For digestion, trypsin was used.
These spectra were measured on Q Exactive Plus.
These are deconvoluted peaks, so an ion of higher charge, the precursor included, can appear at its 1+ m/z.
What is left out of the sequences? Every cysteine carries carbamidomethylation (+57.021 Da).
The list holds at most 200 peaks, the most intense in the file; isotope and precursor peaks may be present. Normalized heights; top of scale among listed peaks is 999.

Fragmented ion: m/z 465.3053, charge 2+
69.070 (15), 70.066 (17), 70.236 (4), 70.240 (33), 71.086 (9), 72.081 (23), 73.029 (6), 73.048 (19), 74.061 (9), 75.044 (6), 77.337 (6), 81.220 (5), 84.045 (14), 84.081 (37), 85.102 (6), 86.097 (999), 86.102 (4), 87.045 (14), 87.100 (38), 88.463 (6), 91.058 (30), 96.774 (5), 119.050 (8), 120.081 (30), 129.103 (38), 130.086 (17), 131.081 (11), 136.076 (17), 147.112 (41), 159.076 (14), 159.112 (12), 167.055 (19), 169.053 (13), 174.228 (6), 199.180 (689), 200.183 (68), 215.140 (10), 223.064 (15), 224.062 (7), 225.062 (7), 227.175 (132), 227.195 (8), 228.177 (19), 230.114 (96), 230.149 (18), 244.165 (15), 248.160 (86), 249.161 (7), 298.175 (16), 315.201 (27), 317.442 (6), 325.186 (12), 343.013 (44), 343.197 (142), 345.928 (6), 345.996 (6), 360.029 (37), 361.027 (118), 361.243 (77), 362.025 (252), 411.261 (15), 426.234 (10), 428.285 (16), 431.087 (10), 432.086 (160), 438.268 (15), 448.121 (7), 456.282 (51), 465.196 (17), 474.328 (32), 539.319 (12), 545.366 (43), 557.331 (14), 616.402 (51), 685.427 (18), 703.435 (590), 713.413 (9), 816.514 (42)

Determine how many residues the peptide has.
Peptide length = 9 residues.

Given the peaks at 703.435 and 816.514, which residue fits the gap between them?
The peaks are 113.079 apart, matching leucine or isoleucine (L/I) with residue mass 113.084.

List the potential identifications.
{"LISAALLTK": 0.99}

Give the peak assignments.
* 147.11 = y1
* 248.16 = y2
* 361.24 = y3
* 474.33 = y4
* 545.37 = y5
* 616.40 = y6
* 703.44 = y7
* 816.51 = y8
* 227.18 = b2
* 456.28 = b5
* 129.10 = y1-H2O
* 130.09 = y1-NH3
* 230.15 = y2-H2O
* 685.43 = y7-H2O
* 438.27 = b5-H2O
* 199.18 = a2
* 428.29 = a5
* 131.08 = internal-SA-CO
* 159.08 = internal-SA
* 215.14 = internal-LT
* 230.11 = internal-SAA
* 343.20 = internal-ISAA
* 74.06 = imm T
* 84.08 = imm K-NH3
* 86.10 = imm L/I
* 87.10 = imm L/I 13C
* 200.18 = a2 13C
* 228.18 = b2 13C
* 249.16 = y2 13C

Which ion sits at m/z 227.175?
m/z 227.175 corresponds to b2, i.e. the first 2 residues (LI), charge 1+.